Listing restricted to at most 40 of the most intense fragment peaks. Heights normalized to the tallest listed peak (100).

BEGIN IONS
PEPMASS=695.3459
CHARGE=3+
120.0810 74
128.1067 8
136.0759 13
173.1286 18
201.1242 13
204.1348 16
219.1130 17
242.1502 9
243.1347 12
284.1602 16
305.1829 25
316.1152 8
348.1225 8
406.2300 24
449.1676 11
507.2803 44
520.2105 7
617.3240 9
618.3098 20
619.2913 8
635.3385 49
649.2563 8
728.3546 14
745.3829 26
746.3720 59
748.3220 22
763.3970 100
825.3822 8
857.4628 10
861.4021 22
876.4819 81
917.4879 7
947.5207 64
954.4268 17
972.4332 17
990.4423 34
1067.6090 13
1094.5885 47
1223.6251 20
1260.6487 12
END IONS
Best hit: VTTMDAELEFAIQQTTTGK - 0.99
Formula: C89H146N22O33S
Monoisotopic mass: 2083.0143 Da
Precursor error: +0.7 ppm
Matched intensity: 86%
Cleavages seen: 12 of 18
Observed mass: 2083.016 Da
Peak identities: [(763.40, "y7+"), (876.48, "y8+"), (120.08, "F immonium"), (947.52, "y9+"), (746.37, "y7-NH3+"), (635.34, "y6+"), (1094.59, "y10+"), (507.28, "y5+"), (990.44, "b9+"), (745.38, "y7-H2O+"), (305.18, "y3+"), (406.23, "y4+"), (748.32, "b7+"), (861.40, "b8+"), (618.31, "y6-NH3+"), (1223.63, "y11+"), (173.13, "a2+"), (972.43, "b9-H2O+"), (219.11, "int(FA)"), (204.13, "y2+"), (284.16, "b3-H2O+"), (201.12, "b2+"), (243.13, "int(EL)"), (242.15, "int(IQ)"), (617.32, "y6-H2O+"), (348.12, "int(TMD)"), (316.12, "int(DAE)")]

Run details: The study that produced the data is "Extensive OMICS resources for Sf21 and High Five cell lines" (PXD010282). The study's record names Spodoptera frugiperda and Trichoplusia ni. Recorded for this sample: strain: High Five; material: cells; extract: tryptic peptides, high pH reversed-phase prefractionated; method: MaxQuant Andromeda peak list, HCD FTMS. The protease used was trypsin. Multiply charged fragments may be listed at their singly charged m/z, since the data were charge-deconvoluted.